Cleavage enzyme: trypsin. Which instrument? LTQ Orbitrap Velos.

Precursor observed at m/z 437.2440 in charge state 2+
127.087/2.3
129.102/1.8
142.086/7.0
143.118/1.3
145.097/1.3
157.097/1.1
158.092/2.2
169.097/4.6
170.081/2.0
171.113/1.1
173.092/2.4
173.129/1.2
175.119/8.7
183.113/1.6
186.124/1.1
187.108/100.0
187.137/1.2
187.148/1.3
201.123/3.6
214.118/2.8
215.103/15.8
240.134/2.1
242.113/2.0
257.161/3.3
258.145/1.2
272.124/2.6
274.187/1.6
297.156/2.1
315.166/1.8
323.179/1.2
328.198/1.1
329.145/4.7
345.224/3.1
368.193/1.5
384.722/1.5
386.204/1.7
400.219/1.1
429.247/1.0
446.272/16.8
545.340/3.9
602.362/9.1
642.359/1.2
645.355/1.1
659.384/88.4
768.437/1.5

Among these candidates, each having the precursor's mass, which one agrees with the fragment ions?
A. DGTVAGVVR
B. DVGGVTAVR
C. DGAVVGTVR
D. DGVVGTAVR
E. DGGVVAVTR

Candidate B: DVGGVTAVR. Matched ions (b and y): 2 for A, 10 for B, 2 for C, 6 for D and 4 for E.

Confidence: 99%
Ion assignments:
175.119  y1
274.187  y2
345.224  y3
446.272  y4
545.340  y5
602.362  y6
659.384  y7
215.103  b2
272.124  b3
329.145  b4
158.092  y1-NH3
257.161  y2-NH3
328.198  y3-NH3
429.247  y4-NH3
642.359  y7-NH3
187.108  a2
129.102  int(VG-CO)
143.118  int(AV-CO)
145.097  int(TA-CO)
157.097  int(VG)
171.113  int(AV)
173.092  int(TA)
173.129  int(VT-CO)
183.113  int(VT-H2O)
201.123  int(VT)
214.118  int(VGG)
240.134  int(GVT-H2O)
258.145  int(GVT)
315.166  int(GGVT)